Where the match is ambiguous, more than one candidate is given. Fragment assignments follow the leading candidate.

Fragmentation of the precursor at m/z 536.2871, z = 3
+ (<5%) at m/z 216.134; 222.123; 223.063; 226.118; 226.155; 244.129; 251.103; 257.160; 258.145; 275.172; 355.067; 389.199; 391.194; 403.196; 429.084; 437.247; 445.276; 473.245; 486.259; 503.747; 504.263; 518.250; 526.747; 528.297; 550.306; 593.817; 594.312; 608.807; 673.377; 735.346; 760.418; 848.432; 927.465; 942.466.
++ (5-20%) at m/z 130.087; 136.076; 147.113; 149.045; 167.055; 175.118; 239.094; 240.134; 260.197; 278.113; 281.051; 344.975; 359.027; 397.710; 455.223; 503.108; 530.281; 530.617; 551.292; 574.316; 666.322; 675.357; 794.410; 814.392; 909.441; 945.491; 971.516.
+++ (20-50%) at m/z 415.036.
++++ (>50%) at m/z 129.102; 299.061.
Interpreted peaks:
- 147.113: y1
- 275.172: y2
- 445.276: y4
- 574.316: y5
- 673.377: y6
- 760.418: y7
- 971.516: y9
- 486.259: y9^2
- 550.306: y10^2
- 593.817: y11^2
- 675.357: y12^2
- 258.145: b2
- 129.102: y1-H2O
- 130.087: y1-NH3
- 257.160: y2-H2O
- 240.134: b2-H2O
- 403.196: b3-H2O
- 530.281: precursor-H2O^3
- 530.617: precursor-NH3^3
- 136.076: Y immonium
Possible peptides:
- EKYSKPNSVEAVQK - 0.99
PTMs: none | Elemental formula: C70H115N19O24 | Calculated monoisotopic mass: 1605.8362 Da | Error: +2.0 ppm | Intensity explained: 34% | Backbone bonds with an ion: 10 of 13 | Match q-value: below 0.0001 | From protein: Putative odorant binding protein 28 (OBP28, G8B1N3) | Location: 77-90 | Taxon: Nasonia vitripennis | Observed mass: 1605.839 Da

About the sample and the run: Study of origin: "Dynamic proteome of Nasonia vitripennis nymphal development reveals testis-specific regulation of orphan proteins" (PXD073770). Biological source: Nasonia vitripennis. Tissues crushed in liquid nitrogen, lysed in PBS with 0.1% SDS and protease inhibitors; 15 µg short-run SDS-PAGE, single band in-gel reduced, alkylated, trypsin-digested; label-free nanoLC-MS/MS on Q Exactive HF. Digestion enzyme: trypsin. Instrument of acquisition: Q Exactive HF.